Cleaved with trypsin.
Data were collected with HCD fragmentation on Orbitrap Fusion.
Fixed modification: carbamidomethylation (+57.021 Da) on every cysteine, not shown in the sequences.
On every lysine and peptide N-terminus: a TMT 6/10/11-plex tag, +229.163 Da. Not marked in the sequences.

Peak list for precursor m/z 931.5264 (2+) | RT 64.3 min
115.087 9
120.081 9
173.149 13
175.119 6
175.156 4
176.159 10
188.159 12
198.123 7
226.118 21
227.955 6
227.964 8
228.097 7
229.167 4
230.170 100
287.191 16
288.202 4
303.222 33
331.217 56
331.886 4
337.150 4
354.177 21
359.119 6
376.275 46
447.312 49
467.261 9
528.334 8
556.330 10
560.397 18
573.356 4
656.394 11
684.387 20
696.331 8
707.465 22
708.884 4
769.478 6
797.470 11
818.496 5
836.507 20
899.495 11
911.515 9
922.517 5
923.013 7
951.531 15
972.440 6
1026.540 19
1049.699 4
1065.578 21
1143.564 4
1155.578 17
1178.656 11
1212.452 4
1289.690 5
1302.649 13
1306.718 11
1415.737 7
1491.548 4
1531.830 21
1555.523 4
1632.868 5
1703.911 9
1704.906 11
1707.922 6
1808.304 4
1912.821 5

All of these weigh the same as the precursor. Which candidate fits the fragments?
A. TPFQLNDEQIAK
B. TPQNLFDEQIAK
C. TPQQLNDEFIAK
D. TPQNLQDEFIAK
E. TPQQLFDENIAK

Answer: C, TPQQLNDEFIAK. Series b and y, matched ions: 7 for A, 9 for B, 19 for C, 15 for D and 13 for E.

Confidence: 99%
What each peak is: 376.275 -> y1; 447.312 -> y2; 560.397 -> y3; 707.465 -> y4; 836.507 -> y5; 951.531 -> y6; 1065.578 -> y7; 1178.656 -> y8; 1306.718 -> y9; 1531.830 -> y11; 331.217 -> b1; 556.330 -> b3; 684.387 -> b4; 797.470 -> b5; 911.515 -> b6; 1026.540 -> b7; 1155.578 -> b8; 1302.649 -> b9; 1415.737 -> b10; 818.496 -> y5-H2O; 467.261 -> y6-H2O²⁺; 1289.690 -> y9-NH3; 708.884 -> y10-H2O²⁺; 303.222 -> a1; 528.334 -> a3; 656.394 -> a4; 769.478 -> a5; 922.517 -> precursor-H2O²⁺; 923.013 -> precursor-NH3²⁺; 198.123 -> PQ-CO internal; 226.118 -> PQ internal; 354.177 -> PQQ internal; 359.119 -> NDE internal; 696.331 -> PQQLND internal; 120.081 -> imm(F); 230.170 -> tag ion